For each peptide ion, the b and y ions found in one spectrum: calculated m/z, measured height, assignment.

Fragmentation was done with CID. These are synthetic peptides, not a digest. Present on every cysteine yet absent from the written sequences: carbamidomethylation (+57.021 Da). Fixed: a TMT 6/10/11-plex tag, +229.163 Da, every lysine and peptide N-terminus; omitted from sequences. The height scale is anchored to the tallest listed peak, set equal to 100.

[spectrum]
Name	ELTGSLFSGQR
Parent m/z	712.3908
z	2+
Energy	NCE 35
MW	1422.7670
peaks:
peak(303.1775, 2) y2
peak(359.2128, 85) b1
peak(360.1990, 13) y3
peak(447.2310, 14) y4
peak(472.2969, 48) b2
peak(573.3445, 37) b3
peak(594.2994, 23) y5
peak(630.3660, 17) b4
peak(707.3835, 5) y6
peak(717.3980, 28) b5
peak(794.4155, 14) y7
peak(830.4821, 66) b6
peak(851.4370, 61) y8
peak(952.4847, 95) y9
peak(977.5505, 59) b7
peak(1064.5825, 30) b8
peak(1065.5687, 100) y10
peak(1121.6040, 13) b9
peak(1249.6626, 35) b10

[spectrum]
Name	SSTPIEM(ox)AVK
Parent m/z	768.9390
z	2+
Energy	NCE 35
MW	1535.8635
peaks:
peak(317.2022, 15) b1
peak(376.2757, 68) y1
peak(404.2343, 26) b2
peak(475.3441, 28) y2
peak(505.2820, 86) b3
peak(516.8017, 4) y7++
peak(546.3813, 24) y3
peak(567.3255, 2) y8++
peak(602.3347, 1) b4
peak(693.4167, 44) y4
peak(715.4188, 41) b5
peak(822.4592, 16) y5
peak(844.4614, 58) b6
peak(935.5433, 3) y6
peak(991.4968, 12) b7
peak(1032.5961, 100) y7
peak(1062.5339, 21) b8
peak(1133.6438, 14) y8
peak(1161.6023, 51) b9
peak(1220.6758, 14) y9

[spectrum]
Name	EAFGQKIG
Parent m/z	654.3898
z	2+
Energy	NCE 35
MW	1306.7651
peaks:
peak(359.2128, 31) b1
peak(430.2499, 27) b2
peak(546.3813, 34) y3
peak(560.3318, 100) b6++
peak(577.3184, 23) b3
peak(616.8738, 78) b7++
peak(634.3398, 9) b4
peak(674.4398, 4) y4
peak(731.4613, 33) y5
peak(762.3984, 13) b5
peak(878.5297, 29) y6
peak(949.5668, 42) y7

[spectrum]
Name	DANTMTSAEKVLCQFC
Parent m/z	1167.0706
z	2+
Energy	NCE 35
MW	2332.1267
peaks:
peak(345.1971, 8) b1
peak(416.2343, 5) b2
peak(530.2772, 12) b3
peak(614.2061, 5) y4
peak(631.3249, 12) b4
peak(727.2902, 2) y5
peak(735.8677, 2) y10++
peak(754.3950, 36) b10++
peak(762.3654, 15) b5
peak(803.9292, 58) b11++
peak(851.9119, 7) y12++
peak(860.4712, 42) b12++
peak(863.4130, 13) b6
peak(902.4357, 1) y13++
peak(940.4865, 52) b13++
peak(950.4451, 13) b7
peak(959.4572, 9) y14++
peak(994.9757, 1) y15++
peak(1004.5158, 67) b14++
peak(1021.4822, 12) b8
peak(1078.0500, 100) b15++
peak(1150.5248, 16) b9
peak(1183.6165, 19) y7
peak(1312.6591, 11) y8
peak(1383.6962, 11) y9
peak(1470.7283, 18) y10
peak(1507.7827, 15) b10
peak(1571.7759, 16) y11
peak(1606.8511, 17) b11
peak(1702.8164, 10) y12
peak(1719.9352, 16) b12
peak(1803.8641, 4) y13
peak(1879.9658, 3) b13
peak(1917.9070, 4) y14
peak(1988.9441, 10) y15

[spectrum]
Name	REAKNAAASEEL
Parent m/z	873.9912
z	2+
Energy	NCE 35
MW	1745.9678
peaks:
peak(386.2713, 4) b1
peak(515.3139, 5) b2
peak(564.8481, 11) b6++
peak(586.3510, 9) b3
peak(600.3667, 24) b7++
peak(616.8378, 1) y10++
peak(635.8853, 22) b8++
peak(679.4012, 17) b9++
peak(743.9225, 64) b10++
peak(808.4438, 100) b11++
peak(943.6089, 1) b4
peak(1057.6519, 3) b5
peak(1128.6890, 1) b6
peak(1161.6312, 3) y9
peak(1199.7261, 3) b7
peak(1232.6685, 7) y10
peak(1270.7632, 2) b8
peak(1361.7109, 3) y11